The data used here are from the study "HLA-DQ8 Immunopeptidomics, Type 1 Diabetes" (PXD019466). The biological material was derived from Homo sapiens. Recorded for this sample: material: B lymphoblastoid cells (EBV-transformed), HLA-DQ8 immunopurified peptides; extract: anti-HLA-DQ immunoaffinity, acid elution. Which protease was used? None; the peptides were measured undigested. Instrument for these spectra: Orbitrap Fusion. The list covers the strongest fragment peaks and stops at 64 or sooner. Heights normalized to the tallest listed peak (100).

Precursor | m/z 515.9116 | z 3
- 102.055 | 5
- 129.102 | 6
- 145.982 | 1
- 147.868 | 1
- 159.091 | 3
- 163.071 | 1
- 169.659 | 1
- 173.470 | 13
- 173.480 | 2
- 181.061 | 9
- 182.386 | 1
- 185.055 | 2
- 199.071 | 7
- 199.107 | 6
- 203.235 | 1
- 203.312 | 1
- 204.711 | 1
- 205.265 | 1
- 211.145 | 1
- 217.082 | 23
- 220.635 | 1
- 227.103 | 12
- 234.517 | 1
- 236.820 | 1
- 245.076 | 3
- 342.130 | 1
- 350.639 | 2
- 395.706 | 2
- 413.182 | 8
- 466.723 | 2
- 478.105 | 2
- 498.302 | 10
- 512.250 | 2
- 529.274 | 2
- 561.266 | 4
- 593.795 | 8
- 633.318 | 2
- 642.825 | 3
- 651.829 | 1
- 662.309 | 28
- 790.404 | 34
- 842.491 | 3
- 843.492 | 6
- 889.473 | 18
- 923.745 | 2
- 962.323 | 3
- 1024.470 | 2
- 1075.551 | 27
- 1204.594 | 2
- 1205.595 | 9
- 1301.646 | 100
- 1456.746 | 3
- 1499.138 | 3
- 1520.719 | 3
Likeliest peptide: DEPEWVKTEREQ
Assignment confidence: 99%
Modified residues: none; Molecular formula: C66H100N18O25; Error: +1.5 ppm; Backbone bonds with an ion: 7 of 11; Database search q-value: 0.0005; Source protein: Calumenin (CALU, O43852); Position in protein: 225-236; Taxon: Homo sapiens
Fragment matches:
imm E: 102.06
imm W: 159.09
internal EP-CO: 199.11
a2: 217.08
internal EP: 227.10
b2: 245.08
b3: 342.13
y6++: 395.71
internal PEW: 413.18
internal PEWV: 512.25
y8-H2O++: 529.27
y4: 561.27
y9-H2O++: 593.80
y5: 662.31
y6: 790.40
y7: 889.47
y8: 1075.55
y9: 1204.59
y10: 1301.65